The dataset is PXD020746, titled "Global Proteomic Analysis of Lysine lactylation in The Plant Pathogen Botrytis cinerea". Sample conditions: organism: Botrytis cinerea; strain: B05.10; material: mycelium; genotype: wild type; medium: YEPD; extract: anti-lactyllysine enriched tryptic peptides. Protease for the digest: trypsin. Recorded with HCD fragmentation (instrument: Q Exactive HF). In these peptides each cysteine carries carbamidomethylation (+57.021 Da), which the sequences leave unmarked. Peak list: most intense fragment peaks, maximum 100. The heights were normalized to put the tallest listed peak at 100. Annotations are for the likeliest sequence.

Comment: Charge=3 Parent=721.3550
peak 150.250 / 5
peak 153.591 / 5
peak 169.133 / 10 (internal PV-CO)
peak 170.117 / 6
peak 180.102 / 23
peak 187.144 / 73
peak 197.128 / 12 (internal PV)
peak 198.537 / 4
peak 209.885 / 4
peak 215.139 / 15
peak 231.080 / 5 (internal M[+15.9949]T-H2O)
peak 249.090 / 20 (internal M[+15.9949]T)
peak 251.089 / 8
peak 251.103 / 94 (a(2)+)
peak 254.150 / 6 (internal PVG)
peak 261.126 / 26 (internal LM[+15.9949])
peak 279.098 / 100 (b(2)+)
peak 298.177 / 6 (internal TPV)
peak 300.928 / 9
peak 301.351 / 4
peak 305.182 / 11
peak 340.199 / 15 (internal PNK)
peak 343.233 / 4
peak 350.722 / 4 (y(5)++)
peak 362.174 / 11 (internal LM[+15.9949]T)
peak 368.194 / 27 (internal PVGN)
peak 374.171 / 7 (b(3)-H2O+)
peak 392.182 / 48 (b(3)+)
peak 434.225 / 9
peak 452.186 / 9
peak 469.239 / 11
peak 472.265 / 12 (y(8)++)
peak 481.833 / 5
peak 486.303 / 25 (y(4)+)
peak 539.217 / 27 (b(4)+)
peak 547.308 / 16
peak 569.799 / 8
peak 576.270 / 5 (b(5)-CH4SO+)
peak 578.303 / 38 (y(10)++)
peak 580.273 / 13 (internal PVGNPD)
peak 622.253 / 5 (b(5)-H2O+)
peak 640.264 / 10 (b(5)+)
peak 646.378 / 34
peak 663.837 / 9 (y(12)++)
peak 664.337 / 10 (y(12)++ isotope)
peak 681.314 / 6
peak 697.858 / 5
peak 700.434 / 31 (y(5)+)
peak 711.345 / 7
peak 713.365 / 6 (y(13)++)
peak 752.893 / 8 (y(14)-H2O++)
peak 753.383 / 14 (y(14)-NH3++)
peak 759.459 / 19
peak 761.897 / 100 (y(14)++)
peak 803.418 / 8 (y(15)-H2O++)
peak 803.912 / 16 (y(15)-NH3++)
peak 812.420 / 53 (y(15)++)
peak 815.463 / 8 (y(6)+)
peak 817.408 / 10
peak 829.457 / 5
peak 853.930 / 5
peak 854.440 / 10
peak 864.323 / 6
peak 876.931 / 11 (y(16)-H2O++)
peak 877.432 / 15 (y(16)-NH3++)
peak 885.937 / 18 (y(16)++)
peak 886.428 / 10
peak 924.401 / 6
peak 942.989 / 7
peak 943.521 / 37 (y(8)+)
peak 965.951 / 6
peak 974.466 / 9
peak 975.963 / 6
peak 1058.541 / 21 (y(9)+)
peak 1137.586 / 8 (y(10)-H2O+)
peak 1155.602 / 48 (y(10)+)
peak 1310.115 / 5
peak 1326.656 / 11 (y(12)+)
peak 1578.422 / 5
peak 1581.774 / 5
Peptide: DYLM[+15.9949]TPVGNPDGADK[+86.0368]PNKK
Certainty: 0.80
Lower-ranked matches: DYLM[+15.9949]TPVGNPDGADKPNK[+86.0368]K (0.10)